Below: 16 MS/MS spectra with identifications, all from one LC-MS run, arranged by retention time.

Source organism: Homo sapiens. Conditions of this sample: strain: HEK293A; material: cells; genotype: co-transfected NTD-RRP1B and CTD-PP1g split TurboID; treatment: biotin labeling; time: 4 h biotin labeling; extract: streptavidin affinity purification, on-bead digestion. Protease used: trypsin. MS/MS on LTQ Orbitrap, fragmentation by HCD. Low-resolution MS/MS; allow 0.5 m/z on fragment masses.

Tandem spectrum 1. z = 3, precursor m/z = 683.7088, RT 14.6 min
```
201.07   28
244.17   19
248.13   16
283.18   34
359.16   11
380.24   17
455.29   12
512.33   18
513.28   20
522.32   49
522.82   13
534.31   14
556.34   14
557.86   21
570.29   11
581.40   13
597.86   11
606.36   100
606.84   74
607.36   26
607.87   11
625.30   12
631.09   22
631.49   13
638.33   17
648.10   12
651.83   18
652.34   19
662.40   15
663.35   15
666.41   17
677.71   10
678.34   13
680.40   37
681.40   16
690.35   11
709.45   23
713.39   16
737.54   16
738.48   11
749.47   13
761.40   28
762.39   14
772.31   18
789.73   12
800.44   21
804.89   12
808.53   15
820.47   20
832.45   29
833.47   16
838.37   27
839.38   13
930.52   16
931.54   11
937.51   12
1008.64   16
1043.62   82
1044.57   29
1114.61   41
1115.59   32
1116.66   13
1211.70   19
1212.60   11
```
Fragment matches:
* 248.13 = y2 +TK
* 534.31 = y5 +ASQ
* 761.40 = y8 +GAV
* 832.45 = y9 +A
* 1114.61 = y12 +PGK
* 557.86 = y12^2
* 1211.70 = y13 +P
* 606.36 = y13^2
* 690.35 = y15^2 +PA
* 804.89 = y18^2 +GAT
* 838.37 = b10
* 359.16 = y3-17
* 652.34 = b8-18
* 820.47 = b10-18
* 749.47 = b18-18^2 or b9-18
* 677.71 = precursor-18^3
* 762.39 = y8 13C
* 833.47 = y9 13C
* 839.38 = b10 13C
* 1115.59 = y12 13C
* 1212.60 = y13 13C
Putative IDs: {"GTPGKGATPAPPGKAGAVASQTK": "good"}

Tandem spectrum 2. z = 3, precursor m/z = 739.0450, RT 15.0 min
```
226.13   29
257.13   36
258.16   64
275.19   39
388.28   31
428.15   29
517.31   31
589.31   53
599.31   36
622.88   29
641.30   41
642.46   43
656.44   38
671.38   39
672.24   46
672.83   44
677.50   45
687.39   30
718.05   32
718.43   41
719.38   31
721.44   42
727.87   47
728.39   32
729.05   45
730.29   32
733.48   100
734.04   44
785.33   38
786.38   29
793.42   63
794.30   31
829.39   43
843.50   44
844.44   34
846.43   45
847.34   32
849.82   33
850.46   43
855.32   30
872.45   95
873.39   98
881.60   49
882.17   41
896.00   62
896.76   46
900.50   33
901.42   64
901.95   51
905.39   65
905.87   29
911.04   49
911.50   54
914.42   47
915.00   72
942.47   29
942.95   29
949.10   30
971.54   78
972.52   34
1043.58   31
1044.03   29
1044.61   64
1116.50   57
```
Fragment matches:
* 275.19 = y2 +QK
* 388.28 = y3 +L
* 517.31 = y4 +E
* 872.45 = y7 +PEE
* 1116.50 = y9 +DE
* 622.88 = y10^2 +K
* 1044.03 = y20^2
* 843.50 = b9
* 900.50 = b10 +G
* 672.24 = b14^2
* 785.33 = b16^2 +PE
* 849.82 = b17^2 +E
* 914.42 = b18^2 +E
* 942.47 = y18-18^2
* 905.87 = b18-18^2 or b18-17^2
Putative IDs: {"KGKGSLGSQGAKDEPEEELQK": "firm"}

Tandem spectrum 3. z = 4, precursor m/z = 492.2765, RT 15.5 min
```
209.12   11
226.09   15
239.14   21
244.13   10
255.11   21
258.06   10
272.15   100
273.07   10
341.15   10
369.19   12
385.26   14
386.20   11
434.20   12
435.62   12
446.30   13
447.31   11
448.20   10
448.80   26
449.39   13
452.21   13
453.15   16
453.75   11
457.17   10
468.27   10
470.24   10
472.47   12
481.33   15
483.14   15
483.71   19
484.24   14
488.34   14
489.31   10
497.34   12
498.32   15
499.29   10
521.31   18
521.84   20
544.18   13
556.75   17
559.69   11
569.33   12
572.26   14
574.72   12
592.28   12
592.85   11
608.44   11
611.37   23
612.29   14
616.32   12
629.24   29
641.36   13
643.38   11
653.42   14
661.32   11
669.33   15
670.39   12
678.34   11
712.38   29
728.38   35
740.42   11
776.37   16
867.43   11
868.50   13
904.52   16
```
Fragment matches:
* 446.30 = y4
* 661.32 = y6 +SQ
* 776.37 = y7 +D
* 904.52 = y8 +K
* 521.31 = y9^2 +H
* 556.75 = y10^2 +A
* 592.28 = y11^2 +A
* 678.34 = y13^2 +AT
* 385.26 = b3 +KQQ
* 498.32 = b4 +L
* 611.37 = b5 +L
* 653.42 = b12^2
* 239.14 = b2-18
* 481.33 = b4-17
Putative IDs: {"KQQLLATAAHKDSQSIAR": "firm"}

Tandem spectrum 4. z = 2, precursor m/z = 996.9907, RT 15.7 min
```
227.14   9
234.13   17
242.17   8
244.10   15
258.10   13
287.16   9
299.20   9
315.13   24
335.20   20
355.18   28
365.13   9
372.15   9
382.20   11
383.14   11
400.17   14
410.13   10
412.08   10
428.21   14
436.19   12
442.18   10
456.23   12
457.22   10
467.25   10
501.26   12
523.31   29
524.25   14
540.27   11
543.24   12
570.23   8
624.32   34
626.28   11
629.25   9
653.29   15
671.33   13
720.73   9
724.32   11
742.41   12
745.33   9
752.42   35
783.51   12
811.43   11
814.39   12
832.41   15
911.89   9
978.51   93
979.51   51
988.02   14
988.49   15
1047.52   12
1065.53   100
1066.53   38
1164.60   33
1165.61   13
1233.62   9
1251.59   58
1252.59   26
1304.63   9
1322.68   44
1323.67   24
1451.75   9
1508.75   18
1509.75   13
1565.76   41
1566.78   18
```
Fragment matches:
* 234.13 = y2 +SK
* 335.20 = y3 +T
* 436.19 = y4 +T
* 523.31 = y5 +S
* 624.32 = y6 +T
* 752.42 = y7 +K
* 978.51 = y9 +PE
* 1065.53 = y10 +S
* 1164.60 = y11 +V
* 1251.59 = y12 +S
* 626.28 = y12^2
* 1322.68 = y13 +A
* 1451.75 = y14 +E
* 1508.75 = y15 +G
* 1565.76 = y16 +G
* 783.51 = y16^2
* 911.89 = y19^2 +AGE
* 242.17 = b3 +LGA
* 299.20 = b4 +G
* 428.21 = b5 +E
* 671.33 = b8 +GGE
* 742.41 = b9 +A
* 1047.52 = y10-18
* 1233.62 = y12-18
* 1304.63 = y13-18
* 410.13 = b5-18
* 467.25 = b6-18
* 653.29 = b8-18
* 724.32 = b9-18
* 811.43 = b10-18
* 400.17 = a5
* 988.02 = precursor-18^2
* 979.51 = y9 13C
* 1066.53 = y10 13C
* 1165.61 = y11 13C
* 1252.59 = y12 13C
* 1323.67 = y13 13C
* 1509.75 = y15 13C
* 1566.78 = y16 13C
Putative IDs: {"LGAGEGGEASVSPEKTSTTSK": "firm"}

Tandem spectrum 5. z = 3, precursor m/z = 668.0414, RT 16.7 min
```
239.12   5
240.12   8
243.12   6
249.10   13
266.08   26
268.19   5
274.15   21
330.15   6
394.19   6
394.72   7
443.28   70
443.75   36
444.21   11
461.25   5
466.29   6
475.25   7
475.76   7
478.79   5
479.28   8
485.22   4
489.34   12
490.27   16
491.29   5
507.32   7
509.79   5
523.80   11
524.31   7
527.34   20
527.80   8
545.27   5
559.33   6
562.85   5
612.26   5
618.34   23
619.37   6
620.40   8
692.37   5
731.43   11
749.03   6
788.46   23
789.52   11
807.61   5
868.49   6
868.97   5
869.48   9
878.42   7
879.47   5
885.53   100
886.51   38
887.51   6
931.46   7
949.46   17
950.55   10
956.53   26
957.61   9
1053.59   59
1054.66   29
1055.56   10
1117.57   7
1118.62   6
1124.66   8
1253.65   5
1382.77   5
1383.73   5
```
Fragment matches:
* 274.15 = y2 +VR
* 490.27 = y4 +SE
* 618.34 = y5 +K
* 731.43 = y6 +I
* 788.46 = y7 +G
* 394.72 = y7^2
* 885.53 = y8 +P
* 443.28 = y8^2
* 956.53 = y9 +A
* 478.79 = y9^2
* 1053.59 = y10 +P
* 527.34 = y10^2
* 1124.66 = y11 +A
* 562.85 = y11^2
* 1382.77 = y13 +EE
* 869.48 = y16^2 +KII
* 266.08 = b2 +HQ
* 394.19 = b3 +K
* 507.32 = b4 +I
* 620.40 = b5 +I
* 878.42 = b7 +EE
* 949.46 = b8 +A
* 475.25 = b8^2
* 523.80 = b9^2 +P
* 1117.57 = b10 +A
* 559.33 = b10^2
* 868.49 = y8-17
* 249.10 = b2-17
* 489.34 = b4-18
* 931.46 = b8-18
* 491.29 = y4 13C
* 619.37 = y5 13C
* 789.52 = y7 13C
* 879.47 = b7 13C
* 886.51 = y8 13C
* 950.55 = b8 13C
* 957.61 = y9 13C
* 1054.66 = y10 13C
* 1118.62 = b10 13C
* 1383.73 = y13 13C
Putative IDs: {"HQKIIEEAPAPGIKSEVR": "firm"}

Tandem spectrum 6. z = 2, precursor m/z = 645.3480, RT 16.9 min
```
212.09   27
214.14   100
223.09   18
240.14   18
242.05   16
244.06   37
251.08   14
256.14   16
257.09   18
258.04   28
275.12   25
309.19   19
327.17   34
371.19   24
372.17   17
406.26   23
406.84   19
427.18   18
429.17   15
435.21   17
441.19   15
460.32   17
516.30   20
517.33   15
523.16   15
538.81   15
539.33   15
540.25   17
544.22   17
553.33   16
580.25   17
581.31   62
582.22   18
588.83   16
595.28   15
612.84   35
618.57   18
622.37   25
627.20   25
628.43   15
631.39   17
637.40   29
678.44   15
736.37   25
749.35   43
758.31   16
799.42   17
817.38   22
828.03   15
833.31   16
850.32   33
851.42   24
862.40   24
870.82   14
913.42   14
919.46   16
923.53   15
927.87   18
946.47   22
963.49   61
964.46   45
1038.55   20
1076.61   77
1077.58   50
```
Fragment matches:
* 406.26 = y3 +KMK
* 622.37 = y5 +SE
* 736.37 = y6 +N
* 850.32 = y7 +N
* 963.49 = y8 +L
* 1076.61 = y9 +L
* 538.81 = y9^2
* 214.14 = b2 +NV
* 327.17 = b3 +L
* 946.47 = y8-17
* 309.19 = b3-18
* 964.46 = y8 13C
* 1077.58 = y9 13C
Putative IDs: {"NVLLNNSEKMK": "firm"}

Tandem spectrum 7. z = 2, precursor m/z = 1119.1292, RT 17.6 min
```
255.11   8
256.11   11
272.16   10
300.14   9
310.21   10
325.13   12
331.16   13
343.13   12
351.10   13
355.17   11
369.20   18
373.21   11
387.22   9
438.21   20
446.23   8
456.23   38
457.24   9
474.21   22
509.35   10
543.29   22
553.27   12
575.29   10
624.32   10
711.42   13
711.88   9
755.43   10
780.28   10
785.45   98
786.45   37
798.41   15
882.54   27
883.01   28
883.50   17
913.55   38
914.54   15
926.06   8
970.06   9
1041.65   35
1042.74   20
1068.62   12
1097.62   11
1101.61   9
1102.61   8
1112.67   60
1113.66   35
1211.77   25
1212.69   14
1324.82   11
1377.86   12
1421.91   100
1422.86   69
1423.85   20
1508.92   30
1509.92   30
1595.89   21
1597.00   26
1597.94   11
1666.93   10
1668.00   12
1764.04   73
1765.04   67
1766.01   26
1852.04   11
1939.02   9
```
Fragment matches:
* 373.21 = y3 +TPR
* 575.29 = y5 +TT
* 785.45 = y7 +PL
* 913.55 = y8 +K
* 1041.65 = y9 +K
* 1112.67 = y10 +A
* 1211.77 = y11 +V
* 1324.82 = y12 +L
* 1421.91 = y13 +P
* 1508.92 = y14 +S
* 755.43 = y14^2
* 1595.89 = y15 +S
* 1666.93 = y16 +A
* 1764.04 = y17 +P
* 926.06 = y18^2 +S
* 1068.62 = y21^2 +PTS
* 300.14 = b3 +TPT
* 387.22 = b4 +S
* 255.11 = y2-17
* 355.17 = y3-18
* 369.20 = b4-18
* 456.23 = b5-18
* 553.27 = b6-18
* 624.32 = b7-18
* 798.41 = b9-18
* 446.23 = a5
* 543.29 = a6
* 1097.62 = a12
* 272.16 = y2 or a3
* 474.21 = b5 or y4
* 711.42 = b8-18 or y13^2
* 882.54 = y17^2 or b18^2
* 786.45 = y7 13C
* 914.54 = y8 13C
* 1042.74 = y9 13C
* 1113.66 = y10 13C
* 1212.69 = y11 13C
* 1422.86 = y13 13C
* 1509.92 = y14 13C
* 1597.00 = y15 13C
* 1668.00 = y16 13C
* 1765.04 = y17 13C
Putative IDs: {"TPTSSPASSPLVAKKPLTTTPR": "firm"}

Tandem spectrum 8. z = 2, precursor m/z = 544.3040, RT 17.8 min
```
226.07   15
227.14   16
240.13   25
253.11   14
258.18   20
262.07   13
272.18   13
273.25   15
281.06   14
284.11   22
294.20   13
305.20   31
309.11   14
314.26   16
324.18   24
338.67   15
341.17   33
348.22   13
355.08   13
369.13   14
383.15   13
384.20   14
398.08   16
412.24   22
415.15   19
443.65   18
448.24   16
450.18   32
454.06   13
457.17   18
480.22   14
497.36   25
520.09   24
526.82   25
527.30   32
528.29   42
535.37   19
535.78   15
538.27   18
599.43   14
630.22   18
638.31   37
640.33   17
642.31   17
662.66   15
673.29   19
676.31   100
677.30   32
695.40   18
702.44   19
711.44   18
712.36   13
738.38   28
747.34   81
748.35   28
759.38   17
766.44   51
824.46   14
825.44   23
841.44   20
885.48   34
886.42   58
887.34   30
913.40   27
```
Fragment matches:
* 450.18 = y4
* 676.31 = y6 +PE
* 338.67 = y6^2
* 747.34 = y7 +A
* 341.17 = b3 +ALR
* 412.24 = b4 +A
* 638.31 = b6 +PE
* 695.40 = b7 +G
* 766.44 = b8 +A
* 913.40 = b9 +F
* 324.18 = b3-17
* 384.20 = a4
* 535.37 = precursor-18^2
* 677.30 = y6 13C
Putative IDs: {"ALRAPEGAFR": "firm"}

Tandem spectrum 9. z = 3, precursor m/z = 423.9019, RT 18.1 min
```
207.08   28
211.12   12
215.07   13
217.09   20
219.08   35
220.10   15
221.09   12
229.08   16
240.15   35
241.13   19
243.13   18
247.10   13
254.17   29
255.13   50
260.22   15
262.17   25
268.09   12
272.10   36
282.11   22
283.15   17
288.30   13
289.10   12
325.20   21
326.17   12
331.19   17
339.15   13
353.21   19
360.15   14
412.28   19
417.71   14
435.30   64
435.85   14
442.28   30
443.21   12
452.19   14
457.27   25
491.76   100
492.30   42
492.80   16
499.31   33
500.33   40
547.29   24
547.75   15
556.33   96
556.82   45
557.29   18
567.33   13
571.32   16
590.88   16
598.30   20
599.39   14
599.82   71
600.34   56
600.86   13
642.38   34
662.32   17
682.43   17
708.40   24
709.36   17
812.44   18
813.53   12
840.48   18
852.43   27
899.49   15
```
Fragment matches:
* 272.10 = y2 +PR
* 442.28 = y4 +GI
* 571.32 = y5 +E
* 642.38 = y6 +A
* 435.30 = y8^2 +AR
* 491.76 = y9^2 +L
* 556.33 = y10^2 +E
* 599.82 = y11^2 +S
* 288.30 = b3 +ASE
* 254.17 = y2-18
* 260.22 = a3
Putative IDs: {"ASELARAEGIPR": "firm"}

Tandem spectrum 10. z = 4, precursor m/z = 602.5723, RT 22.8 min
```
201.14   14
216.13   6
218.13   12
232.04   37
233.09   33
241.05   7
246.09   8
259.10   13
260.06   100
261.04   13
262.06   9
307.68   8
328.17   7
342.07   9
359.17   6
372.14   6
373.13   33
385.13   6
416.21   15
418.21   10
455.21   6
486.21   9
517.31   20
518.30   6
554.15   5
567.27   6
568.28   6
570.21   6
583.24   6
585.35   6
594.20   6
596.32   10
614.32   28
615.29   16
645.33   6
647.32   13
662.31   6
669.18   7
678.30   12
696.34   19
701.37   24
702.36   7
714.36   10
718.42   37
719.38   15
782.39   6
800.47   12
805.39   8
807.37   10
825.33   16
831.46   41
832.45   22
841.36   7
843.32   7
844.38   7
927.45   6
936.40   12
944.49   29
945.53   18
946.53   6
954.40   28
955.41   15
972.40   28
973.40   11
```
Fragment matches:
* 359.17 = y3 +PSR
* 416.21 = y4 +G
* 517.31 = y5 +T
* 259.10 = y5^2
* 614.32 = y6 +P
* 307.68 = y6^2
* 701.37 = y7 +S
* 800.47 = y8 +V
* 246.09 = b2 +NM
* 418.21 = b4 +TA
* 596.32 = y6-18
* 782.39 = y8-18
* 805.39 = b7-17
* 218.13 = a2
* 518.30 = y5 13C
* 702.36 = y7 13C
Putative IDs: {"NMTAEFKKTDKSILVSPTGPSR": "good"}

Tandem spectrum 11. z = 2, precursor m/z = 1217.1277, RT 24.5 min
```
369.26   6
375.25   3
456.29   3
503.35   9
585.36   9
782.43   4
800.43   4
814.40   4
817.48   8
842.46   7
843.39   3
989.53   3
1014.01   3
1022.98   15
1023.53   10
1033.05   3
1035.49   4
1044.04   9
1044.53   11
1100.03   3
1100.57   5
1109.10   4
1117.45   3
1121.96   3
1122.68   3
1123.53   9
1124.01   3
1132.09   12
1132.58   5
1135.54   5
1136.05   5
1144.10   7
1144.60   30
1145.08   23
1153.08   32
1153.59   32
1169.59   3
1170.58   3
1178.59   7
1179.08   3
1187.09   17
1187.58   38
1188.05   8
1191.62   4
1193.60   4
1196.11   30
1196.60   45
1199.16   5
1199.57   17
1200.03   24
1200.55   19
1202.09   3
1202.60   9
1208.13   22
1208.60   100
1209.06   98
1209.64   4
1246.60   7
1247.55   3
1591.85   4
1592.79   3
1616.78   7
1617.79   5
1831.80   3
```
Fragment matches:
* 503.35 = y4
* 817.48 = y7 +SAR
* 1187.58 = y10 +QLE
* 1591.85 = y13 +FQE
* 1033.05 = y17^2
* 369.26 = b3 +IVR
* 456.29 = b4 +S
* 585.36 = b5 +E
* 842.46 = b7 +QE
* 989.53 = b8 +F
* 1117.45 = b9 +Q
* 1246.60 = b10 +E
* 1616.78 = b13 +QLE
* 1044.53 = b17^2
* 1144.10 = b19^2 +EA
* 800.43 = y7-17
* 1169.59 = y10-18
* 1170.58 = y10-17
* 1100.57 = b9-17
* 814.40 = a7
* 1208.60 = precursor-18^2
* 1209.06 = precursor-17^2
* 843.39 = b7 13C
* 1247.55 = b10 13C
* 1592.79 = y13 13C
* 1617.79 = b13 13C
Putative IDs: {"IVRSEQEFQEQLESARREAK": "firm"}

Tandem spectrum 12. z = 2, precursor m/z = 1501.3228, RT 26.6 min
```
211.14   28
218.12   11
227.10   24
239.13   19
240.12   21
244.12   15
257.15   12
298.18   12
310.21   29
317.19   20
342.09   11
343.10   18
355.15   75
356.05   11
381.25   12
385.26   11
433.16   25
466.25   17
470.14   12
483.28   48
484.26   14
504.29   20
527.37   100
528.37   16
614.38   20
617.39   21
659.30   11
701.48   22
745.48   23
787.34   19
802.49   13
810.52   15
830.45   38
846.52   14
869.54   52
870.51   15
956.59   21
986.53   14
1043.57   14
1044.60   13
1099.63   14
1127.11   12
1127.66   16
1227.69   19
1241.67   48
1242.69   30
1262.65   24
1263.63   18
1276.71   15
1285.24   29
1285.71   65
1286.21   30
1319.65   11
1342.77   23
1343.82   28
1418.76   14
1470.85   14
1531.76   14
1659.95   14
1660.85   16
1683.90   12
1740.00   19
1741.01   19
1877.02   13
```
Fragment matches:
* 218.12 = y2 +AK
* 317.19 = y3 +V
* 527.37 = y5 +PL
* 614.38 = y6 +S
* 701.48 = y7 +S
* 869.54 = y9 +PA
* 956.59 = y10 +S
* 1043.57 = y11 +S
* 1241.67 = y13 +PT
* 1342.77 = y14 +T
* 1470.85 = y15 +K
* 1740.00 = y18 +GVL
* 1877.02 = y19 +H
* 1285.71 = y25^2
* 433.16 = b4
* 659.30 = b6 +PE
* 787.34 = b7 +Q
* 1262.65 = b11
* 1319.65 = b12 +G
* 1418.76 = b13 +V
* 1531.76 = b14 +L
* 1659.95 = b15 +K
* 830.45 = b15^2
* 1127.66 = y12-17
* 528.37 = y5 13C
* 1242.69 = y13 13C
* 1263.63 = b11 13C
* 1660.85 = b15 13C
* 1741.01 = y18 13C
Putative IDs: {"VAFDPEQKPLHGVLKTPTSSPASSPLVAK": "firm"}

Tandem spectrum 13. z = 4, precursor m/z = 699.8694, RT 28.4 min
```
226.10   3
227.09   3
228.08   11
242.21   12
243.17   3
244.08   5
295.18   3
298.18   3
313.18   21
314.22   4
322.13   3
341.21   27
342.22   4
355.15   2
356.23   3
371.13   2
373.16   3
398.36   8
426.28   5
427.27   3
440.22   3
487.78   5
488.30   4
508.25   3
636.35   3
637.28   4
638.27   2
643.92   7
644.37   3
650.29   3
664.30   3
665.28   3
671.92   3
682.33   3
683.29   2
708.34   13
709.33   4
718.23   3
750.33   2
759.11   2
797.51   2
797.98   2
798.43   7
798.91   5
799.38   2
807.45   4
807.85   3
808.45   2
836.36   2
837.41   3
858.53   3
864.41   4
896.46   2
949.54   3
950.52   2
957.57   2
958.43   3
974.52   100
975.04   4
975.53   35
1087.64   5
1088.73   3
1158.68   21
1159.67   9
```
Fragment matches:
* 322.13 = y2 +FR
* 637.28 = y5 +GEE
* 708.34 = y6 +A
* 836.36 = y7 +K
* 949.54 = y8 +I
* 759.11 = y12^2
* 807.45 = y13^2 +P
* 242.21 = b2 +LK
* 371.13 = b3 +E
* 709.33 = y6 13C
Putative IDs: {"LKEDQQTVLKPQFYEIKAGEEFR": "good"}

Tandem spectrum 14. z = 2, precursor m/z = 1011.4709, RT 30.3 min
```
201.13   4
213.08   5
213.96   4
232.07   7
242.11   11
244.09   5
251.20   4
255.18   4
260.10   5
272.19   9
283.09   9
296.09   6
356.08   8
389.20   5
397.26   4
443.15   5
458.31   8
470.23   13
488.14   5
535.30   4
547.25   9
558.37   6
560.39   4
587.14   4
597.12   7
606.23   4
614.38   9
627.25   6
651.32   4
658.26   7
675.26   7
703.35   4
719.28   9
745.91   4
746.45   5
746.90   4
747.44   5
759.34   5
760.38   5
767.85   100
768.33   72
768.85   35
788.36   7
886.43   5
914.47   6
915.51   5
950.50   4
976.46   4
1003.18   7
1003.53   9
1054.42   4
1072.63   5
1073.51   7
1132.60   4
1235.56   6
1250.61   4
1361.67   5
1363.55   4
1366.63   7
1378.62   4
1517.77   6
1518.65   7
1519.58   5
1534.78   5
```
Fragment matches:
* 272.19 = y2 +PR
* 458.31 = y3 +W
* 614.38 = y4 +R
* 1366.63 = y11
* 719.28 = y12^2 +A
* 1534.78 = y13 +P
* 767.85 = y13^2
* 260.10 = b2 +QM
* 488.14 = b4 +LD
* 255.18 = y2-17
* 914.47 = y7-17
* 1072.63 = y9-17
* 1235.56 = y10-17
* 1517.77 = y13-17
* 242.11 = b2-18
* 356.08 = b3-17
* 470.23 = b4-18
* 1073.51 = b10-18
* 232.07 = a2
* 1518.65 = y13-17 13C
Putative IDs: {"QMLDPANYGTGMERWPR": "firm"}

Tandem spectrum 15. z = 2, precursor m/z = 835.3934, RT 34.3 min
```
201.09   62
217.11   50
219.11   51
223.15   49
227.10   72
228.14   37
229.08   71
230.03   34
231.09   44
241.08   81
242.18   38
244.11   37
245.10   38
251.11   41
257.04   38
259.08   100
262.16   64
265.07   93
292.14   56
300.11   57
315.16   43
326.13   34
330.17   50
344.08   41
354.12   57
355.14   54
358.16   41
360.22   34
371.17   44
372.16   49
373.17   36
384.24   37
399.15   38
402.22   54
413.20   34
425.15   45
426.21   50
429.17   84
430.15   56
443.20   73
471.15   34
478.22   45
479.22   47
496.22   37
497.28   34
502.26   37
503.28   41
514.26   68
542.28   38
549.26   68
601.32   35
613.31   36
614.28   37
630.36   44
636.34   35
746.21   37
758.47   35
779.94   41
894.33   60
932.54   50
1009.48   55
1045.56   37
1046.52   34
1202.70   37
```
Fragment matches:
* 265.07 = y2 +DM
* 894.33 = y7
* 300.11 = b3 +AVE
* 429.17 = b4 +E
* 542.28 = b5 +L
* 613.31 = b6 +A
Putative IDs: {"AVEELAYKWSVEDM": "good"}

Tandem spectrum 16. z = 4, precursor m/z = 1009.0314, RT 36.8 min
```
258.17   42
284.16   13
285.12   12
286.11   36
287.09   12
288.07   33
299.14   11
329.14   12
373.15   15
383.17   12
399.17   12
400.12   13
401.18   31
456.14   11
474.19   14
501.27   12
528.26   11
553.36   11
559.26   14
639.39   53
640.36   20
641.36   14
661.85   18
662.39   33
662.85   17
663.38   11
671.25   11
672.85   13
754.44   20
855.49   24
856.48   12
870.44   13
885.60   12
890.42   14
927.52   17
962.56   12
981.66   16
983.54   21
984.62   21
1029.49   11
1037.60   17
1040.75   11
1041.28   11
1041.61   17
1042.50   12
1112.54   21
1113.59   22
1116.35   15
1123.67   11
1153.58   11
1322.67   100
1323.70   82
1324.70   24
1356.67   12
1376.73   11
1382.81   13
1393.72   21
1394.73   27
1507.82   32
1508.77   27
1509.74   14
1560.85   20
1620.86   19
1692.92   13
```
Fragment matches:
* 639.39 = y5
* 754.44 = y6 +D
* 855.49 = y7 +T
* 983.54 = y8 +K
* 1112.54 = y9 +E
* 1322.67 = y11 +PI
* 661.85 = y11^2
* 1393.72 = y12 +A
* 1507.82 = y13 +N
* 1620.86 = y14 +L
* 1560.85 = y29^2
* 1040.75 = y29^3
* 286.11 = b2 +VW
* 401.18 = b3 +D
* 890.42 = b16^2
* 1356.67 = b26^2
* 474.19 = y4-18
* 1376.73 = y12-17
* 383.17 = b3-18
* 258.17 = a2
* 373.15 = a3
* 640.36 = y5 13C
* 856.48 = y7 13C
* 1323.70 = y11 13C
* 1508.77 = y13 13C
Putative IDs: {"VWDDGIIDPADTRLVLGLSFSAALNAPIEKTDFGIFR": "good"}